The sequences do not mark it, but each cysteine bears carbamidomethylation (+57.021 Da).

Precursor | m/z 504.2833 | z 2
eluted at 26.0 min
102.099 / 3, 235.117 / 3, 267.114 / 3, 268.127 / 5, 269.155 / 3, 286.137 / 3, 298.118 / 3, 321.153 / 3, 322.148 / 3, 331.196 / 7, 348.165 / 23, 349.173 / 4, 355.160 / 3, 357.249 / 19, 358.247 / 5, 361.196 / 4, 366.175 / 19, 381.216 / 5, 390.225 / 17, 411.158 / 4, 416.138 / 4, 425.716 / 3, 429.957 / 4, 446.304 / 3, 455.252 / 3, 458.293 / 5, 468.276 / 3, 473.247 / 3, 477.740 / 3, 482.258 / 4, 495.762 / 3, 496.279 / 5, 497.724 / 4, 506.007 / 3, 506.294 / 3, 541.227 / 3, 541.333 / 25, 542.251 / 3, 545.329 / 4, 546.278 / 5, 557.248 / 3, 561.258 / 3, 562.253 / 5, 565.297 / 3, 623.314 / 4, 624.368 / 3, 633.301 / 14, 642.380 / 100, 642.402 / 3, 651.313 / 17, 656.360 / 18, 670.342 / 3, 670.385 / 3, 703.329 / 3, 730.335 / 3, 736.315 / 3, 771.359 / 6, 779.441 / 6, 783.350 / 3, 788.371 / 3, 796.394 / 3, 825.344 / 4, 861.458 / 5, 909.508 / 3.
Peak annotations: y3 at 357.249, y4 at 458.293, y5 at 545.329, y6 at 642.380, y7 at 779.441, y7++ at 390.225, b3 at 366.175, b6 at 651.313, b8 at 861.458, y6-H2O at 624.368, y7-H2O++ at 381.216, b3-H2O at 348.165, b6-H2O at 633.301, a6 at 623.314, p-NH3++ at 495.762, internal HP at 235.117, internal PST-H2O at 268.127, internal PST at 286.137, internal PSTPL at 496.279
Proposed peptide: DLHPSTPLK (prob. 0.99)
PTMs: none
Elemental formula: C45H74N12O14
Precursor error: +7.2 ppm
Matched intensity: 57%
Cleavages seen: 6 of 8
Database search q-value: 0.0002
Measured neutral mass: 1006.552 Da

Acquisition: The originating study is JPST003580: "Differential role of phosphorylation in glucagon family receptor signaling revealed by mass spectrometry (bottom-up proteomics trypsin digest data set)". Sample organism: Homo sapiens. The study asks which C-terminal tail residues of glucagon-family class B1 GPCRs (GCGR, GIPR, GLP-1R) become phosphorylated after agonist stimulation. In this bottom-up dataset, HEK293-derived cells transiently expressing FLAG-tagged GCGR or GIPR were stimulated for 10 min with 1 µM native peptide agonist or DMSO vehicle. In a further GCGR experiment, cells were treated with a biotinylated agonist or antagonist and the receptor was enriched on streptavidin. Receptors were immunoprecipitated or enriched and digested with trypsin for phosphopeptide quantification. Experimental condition: strain: FreeStyle 293-F; material: cells; treatment: biotinylated GCGR agonist; dose: 1 µM; time: 10 min. Cleavage enzyme: trypsin.